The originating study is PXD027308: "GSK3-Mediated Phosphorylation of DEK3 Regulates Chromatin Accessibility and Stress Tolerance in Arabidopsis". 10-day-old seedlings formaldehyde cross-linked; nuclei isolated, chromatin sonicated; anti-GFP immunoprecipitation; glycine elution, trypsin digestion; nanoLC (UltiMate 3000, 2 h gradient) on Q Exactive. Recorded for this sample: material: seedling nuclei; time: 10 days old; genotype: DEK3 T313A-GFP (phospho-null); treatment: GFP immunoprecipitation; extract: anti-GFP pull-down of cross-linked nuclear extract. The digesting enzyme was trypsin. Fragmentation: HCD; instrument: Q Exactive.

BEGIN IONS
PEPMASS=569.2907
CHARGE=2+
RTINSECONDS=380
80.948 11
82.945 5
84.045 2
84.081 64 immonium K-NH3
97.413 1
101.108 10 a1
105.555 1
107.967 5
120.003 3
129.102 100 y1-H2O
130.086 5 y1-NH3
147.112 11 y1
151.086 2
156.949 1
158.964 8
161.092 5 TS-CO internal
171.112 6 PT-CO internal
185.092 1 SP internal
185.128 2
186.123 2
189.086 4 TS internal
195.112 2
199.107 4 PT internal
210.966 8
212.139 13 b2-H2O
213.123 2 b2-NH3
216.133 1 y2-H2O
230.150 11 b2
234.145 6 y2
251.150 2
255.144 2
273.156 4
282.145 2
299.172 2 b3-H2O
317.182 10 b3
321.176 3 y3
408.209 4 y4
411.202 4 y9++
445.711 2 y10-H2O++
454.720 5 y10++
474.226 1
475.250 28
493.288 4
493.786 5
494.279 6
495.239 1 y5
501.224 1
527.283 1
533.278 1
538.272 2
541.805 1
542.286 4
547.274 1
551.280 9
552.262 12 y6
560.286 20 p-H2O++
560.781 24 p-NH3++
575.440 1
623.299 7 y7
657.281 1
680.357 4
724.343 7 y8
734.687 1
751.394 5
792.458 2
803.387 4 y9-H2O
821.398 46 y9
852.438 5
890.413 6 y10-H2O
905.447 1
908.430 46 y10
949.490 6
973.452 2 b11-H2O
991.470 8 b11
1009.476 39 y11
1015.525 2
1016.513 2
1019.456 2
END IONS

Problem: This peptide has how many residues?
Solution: It has 12 residues.

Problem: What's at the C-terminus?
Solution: K (lysine).

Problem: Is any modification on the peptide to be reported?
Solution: Negative.

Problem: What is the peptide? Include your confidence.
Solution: {"KTSPTAGSSSSK": "99%"}

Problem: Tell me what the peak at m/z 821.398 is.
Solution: mz=821.398; ion=y9; description=the last 9 residues (PTAGSSSSK), charge 1+

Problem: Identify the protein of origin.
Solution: DEK domain-containing chromatin-associated protein 3 (DEK3, Q9SUA1), residues 485 to 496 (not unique: other genes encoding it, 4).

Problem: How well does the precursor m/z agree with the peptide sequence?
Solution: Theoretical m/z = 569.2909, thus error = -0.4 ppm.

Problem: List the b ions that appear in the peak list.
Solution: b2, b3 and b11.